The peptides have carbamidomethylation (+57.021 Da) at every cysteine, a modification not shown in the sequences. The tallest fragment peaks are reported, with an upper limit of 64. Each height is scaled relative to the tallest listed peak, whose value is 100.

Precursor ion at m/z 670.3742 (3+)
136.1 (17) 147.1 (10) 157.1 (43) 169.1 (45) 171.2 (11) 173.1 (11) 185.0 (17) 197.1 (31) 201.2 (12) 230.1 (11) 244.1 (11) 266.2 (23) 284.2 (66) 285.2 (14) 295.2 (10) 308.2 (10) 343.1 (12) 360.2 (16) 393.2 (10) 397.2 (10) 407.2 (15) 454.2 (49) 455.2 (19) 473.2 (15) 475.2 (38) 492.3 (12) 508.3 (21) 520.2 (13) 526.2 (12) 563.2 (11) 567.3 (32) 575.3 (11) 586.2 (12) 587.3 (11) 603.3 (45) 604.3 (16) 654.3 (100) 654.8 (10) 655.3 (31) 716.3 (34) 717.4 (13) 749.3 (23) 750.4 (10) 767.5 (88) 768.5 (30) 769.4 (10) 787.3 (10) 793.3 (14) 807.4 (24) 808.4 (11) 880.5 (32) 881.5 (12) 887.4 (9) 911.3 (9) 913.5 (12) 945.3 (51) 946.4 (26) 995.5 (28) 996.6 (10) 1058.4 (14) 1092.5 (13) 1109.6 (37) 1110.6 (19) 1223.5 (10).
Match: IAPVYDQLNDLLSLGIHK, confident
PTMs: none
Monoisotopic mass: 2008.0993 Da
Mass error: +0.7 ppm
Cleavages seen: 12 of 17
Organism: Trichodesmium erythraeum
Stretches of unproven order: I1-A2, P3-Q7
Fragment assignments:
136.1 (17) [Y immonium] 147.1 (10) [y1+] 157.1 (43) [a2+] 169.1 (45) [unassigned] 171.2 (11) [unassigned] 173.1 (11) [unassigned] 185.0 (17) [b2+] 197.1 (31) [unassigned] 201.2 (12) [unassigned] 230.1 (11) [unassigned] 244.1 (11) [unassigned] 266.2 (23) [y2-H2O+] 284.2 (66) [y2+] 285.2 (14) [unassigned] 295.2 (10) [unassigned] 308.2 (10) [unassigned] 343.1 (12) [unassigned] 360.2 (16) [unassigned] 393.2 (10) [unassigned] 397.2 (10) [y3+] 407.2 (15) [unassigned] 454.2 (49) [y4+] 455.2 (19) [y4+ isotope] 473.2 (15) [unassigned] 475.2 (38) [unassigned] 492.3 (12) [unassigned] 508.3 (21) [unassigned] 520.2 (13) [unassigned] 526.2 (12) [b5-H2O+] 563.2 (11) [unassigned] 567.3 (32) [y5+] 575.3 (11) [unassigned] 586.2 (12) [unassigned] 587.3 (11) [unassigned] 603.3 (45) [unassigned] 604.3 (16) [unassigned] 654.3 (100) [y6+] 654.8 (10) [unassigned] 655.3 (31) [unassigned] 716.3 (34) [unassigned] 717.4 (13) [unassigned] 749.3 (23) [unassigned] 750.4 (10) [unassigned] 767.5 (88) [y7+] 768.5 (30) [y7+ isotope] 769.4 (10) [unassigned] 787.3 (10) [b7+] 793.3 (14) [unassigned] 807.4 (24) [b15++] 808.4 (11) [unassigned] 880.5 (32) [y8+] 881.5 (12) [y8+ isotope] 887.4 (9) [unassigned] 911.3 (9) [unassigned] 913.5 (12) [y16++] 945.3 (51) [unassigned] 946.4 (26) [unassigned] 995.5 (28) [y9+] 996.6 (10) [y9+ isotope] 1058.4 (14) [unassigned] 1092.5 (13) [y10-NH3+] 1109.6 (37) [y10+] 1110.6 (19) [y10+ isotope] 1223.5 (10) [unassigned].

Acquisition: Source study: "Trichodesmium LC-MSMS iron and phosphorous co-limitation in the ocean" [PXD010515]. The sample originates from Trichodesmium erythraeum IMS101. Protein cleavage by trypsin. Acquisition was done on Orbitrap Fusion. Low-resolution MS/MS; allow 0.5 m/z on fragment masses.